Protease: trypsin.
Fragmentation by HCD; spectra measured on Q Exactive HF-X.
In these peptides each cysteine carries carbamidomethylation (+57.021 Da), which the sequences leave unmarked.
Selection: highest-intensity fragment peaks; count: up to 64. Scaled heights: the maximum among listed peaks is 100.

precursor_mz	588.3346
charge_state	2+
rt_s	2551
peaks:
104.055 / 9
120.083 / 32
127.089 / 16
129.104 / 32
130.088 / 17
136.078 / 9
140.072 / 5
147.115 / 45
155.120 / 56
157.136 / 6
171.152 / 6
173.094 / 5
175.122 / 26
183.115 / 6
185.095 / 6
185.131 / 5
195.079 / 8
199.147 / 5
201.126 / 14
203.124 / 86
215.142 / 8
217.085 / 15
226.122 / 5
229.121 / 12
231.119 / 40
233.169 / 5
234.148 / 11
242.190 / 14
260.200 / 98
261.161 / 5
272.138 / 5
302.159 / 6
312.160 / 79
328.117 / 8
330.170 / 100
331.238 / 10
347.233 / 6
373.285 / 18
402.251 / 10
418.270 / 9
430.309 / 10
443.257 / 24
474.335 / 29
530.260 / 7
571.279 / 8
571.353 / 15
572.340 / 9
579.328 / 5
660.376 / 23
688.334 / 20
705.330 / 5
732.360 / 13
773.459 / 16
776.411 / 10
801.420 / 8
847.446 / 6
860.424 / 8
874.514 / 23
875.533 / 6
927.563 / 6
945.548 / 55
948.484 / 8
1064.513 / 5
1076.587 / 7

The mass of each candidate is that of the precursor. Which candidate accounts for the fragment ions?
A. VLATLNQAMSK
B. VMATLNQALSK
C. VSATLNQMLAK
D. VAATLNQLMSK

Chosen: B (VMATLNQALSK).

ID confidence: 0.99
Explained peaks:
147.12,y1 +K
234.15,y2 +S
347.23,y3 +L
418.27,y4 +A
660.38,y6 +NQ
773.46,y7 +L
874.51,y8 +T
945.55,y9 +A
1076.59,y10 +M
231.12,b2 +VM
302.16,b3 +A
129.10,y1-18
130.09,y1-17
203.12,a2
579.33,precursor-18^2
104.06,M immonium